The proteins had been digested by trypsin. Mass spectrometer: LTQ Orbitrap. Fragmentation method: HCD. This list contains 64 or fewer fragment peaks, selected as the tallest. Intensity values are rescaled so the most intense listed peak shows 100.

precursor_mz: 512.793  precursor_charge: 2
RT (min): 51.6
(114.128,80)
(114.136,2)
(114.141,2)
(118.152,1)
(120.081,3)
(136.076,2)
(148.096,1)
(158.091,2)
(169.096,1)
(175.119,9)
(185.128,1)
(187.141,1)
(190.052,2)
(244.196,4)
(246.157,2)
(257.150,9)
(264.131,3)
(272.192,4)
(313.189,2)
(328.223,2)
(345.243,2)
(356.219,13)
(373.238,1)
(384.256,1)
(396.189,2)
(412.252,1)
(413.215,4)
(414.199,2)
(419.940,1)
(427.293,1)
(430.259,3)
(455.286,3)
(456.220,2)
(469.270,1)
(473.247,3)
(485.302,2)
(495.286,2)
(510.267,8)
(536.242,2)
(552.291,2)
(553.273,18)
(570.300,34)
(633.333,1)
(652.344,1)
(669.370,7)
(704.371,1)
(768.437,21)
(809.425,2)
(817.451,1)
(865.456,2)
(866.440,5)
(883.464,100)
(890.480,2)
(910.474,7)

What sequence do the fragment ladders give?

For the precursor at m/z 512.793 in charge state 2+, the neutral mass is 1023.571 Da.

y fragments, read from the C-terminus, starting with one water and one proton (19.018):
y1 175.119: +156.101 = R
y ion 473.247: +298.128 = an unassigned stretch
y ion 570.300: +97.053 = P
y ion 669.370: +99.070 = V
y ion 768.437: +99.067 = V
y ion 883.464: +115.027 = D
Gap between the last y ion and the whole peptide (MH+): 141.11 = L/I with the terminal +28.03

Reading the b ions from the N-terminus, with a proton (1.007) as the start:
b2 257.150: +256.143 = perhaps K + Q (order unknown)
b3 356.219: +99.069 = V
b4 455.286: +99.067 = V

So far the sequence reads [+28.0313]-LDVVP<298.128>R, with masses in place of the unread parts. Read L as L or I.

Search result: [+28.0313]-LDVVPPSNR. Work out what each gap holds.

PSN weighs 298.128, for the gap of 298.128.
Whole peptide: calculated 1023.571 Da, measured 1023.571.

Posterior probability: 0.90
Fragment assignments: y8 = 883.464 | a1 = 114.128 | y5 = 570.300 | y7 = 768.437 | y5-NH3 = 553.273 | b3 = 356.219 | y1 = 175.119 | b2 = 257.150 | y6 = 669.370 | y8-NH3 = 866.440 | b4 = 455.286 | y4 = 473.247 | y8-H2O = 865.456 | a3 = 328.223 | int(PPSN) = 396.189 | y5-H2O = 552.291 | y1-NH3 = 158.091 | y4-NH3 = 456.220 | a4 = 427.293 | y6-NH3 = 652.344